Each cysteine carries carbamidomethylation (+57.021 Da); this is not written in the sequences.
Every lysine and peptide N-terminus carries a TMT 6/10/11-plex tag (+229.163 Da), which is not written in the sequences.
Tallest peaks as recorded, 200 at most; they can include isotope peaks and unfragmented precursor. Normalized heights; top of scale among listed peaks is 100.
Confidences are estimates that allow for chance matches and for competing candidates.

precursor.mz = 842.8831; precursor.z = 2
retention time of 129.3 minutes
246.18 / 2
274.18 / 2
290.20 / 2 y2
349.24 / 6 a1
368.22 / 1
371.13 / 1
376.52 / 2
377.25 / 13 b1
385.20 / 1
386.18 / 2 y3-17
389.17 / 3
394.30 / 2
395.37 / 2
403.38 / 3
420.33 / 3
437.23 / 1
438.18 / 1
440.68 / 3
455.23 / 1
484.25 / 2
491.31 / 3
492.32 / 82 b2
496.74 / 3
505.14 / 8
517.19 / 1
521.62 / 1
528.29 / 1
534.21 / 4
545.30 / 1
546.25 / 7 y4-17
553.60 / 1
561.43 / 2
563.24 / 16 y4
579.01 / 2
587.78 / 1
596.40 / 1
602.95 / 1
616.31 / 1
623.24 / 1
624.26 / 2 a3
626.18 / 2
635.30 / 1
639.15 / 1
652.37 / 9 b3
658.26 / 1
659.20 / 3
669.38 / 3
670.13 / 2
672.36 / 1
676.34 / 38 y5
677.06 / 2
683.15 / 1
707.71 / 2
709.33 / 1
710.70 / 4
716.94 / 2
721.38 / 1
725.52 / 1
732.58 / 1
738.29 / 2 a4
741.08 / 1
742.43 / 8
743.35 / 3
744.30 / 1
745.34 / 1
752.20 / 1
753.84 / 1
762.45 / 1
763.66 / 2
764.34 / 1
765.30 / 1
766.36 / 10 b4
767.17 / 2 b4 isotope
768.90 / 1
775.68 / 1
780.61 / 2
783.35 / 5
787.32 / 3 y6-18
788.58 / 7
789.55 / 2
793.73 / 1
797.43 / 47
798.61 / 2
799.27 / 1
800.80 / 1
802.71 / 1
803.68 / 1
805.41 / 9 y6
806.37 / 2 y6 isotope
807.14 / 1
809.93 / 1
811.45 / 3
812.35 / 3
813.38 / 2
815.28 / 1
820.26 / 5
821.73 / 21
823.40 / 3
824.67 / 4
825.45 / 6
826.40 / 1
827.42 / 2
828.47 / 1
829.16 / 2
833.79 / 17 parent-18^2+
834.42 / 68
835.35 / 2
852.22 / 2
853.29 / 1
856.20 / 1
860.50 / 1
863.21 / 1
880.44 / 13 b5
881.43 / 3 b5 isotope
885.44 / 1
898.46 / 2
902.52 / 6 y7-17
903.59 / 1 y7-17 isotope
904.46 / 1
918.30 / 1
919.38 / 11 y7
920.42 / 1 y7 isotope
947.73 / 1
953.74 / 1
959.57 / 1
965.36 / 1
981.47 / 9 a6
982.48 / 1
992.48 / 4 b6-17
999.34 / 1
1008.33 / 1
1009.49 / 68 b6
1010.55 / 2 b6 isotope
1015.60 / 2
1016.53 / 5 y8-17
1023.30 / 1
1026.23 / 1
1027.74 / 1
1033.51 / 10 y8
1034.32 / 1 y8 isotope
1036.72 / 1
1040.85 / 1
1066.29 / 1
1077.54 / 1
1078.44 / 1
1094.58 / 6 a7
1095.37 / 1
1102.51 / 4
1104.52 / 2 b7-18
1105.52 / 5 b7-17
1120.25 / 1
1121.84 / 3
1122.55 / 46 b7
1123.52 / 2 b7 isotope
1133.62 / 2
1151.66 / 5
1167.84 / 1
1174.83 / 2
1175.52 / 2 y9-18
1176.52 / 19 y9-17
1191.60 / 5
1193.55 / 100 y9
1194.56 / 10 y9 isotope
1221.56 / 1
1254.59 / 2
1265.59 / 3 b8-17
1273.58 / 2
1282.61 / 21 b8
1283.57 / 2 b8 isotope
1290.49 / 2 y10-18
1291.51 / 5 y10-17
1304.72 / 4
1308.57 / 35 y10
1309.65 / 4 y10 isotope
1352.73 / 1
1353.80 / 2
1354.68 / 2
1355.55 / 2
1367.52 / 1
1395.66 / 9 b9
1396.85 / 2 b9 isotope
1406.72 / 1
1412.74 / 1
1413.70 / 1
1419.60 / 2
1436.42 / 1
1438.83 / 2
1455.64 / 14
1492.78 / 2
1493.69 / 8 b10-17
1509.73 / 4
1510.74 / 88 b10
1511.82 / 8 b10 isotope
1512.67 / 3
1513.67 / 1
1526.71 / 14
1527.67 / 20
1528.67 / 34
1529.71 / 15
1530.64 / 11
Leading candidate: FDCNNEICIDR
Match probability: 0.99
Formula: C66[13C]4H110N19[15N]O24S2
Monoisotopic mass: 1683.7548 Da
Precursor mass error: -1.9 ppm
Backbone bonds with an ion: 10 of 10
Neutral mass: 1683.752 Da
Specificity: one end was not made by the enzyme
Order taken from the database: none

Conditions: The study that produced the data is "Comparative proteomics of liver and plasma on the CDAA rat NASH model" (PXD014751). Taxonomy: Rattus norvegicus. Sample conditions: strain: Han Wistar (RjHan:WI); time: 12 weeks on diet; diet: CDAA and CSAA animals mixed in one TMT plex. The protein sample was treated with trypsin for digestion. Acquired on Orbitrap Fusion Lumos with CID. Fragment masses are of low resolution, good to about 0.5 m/z.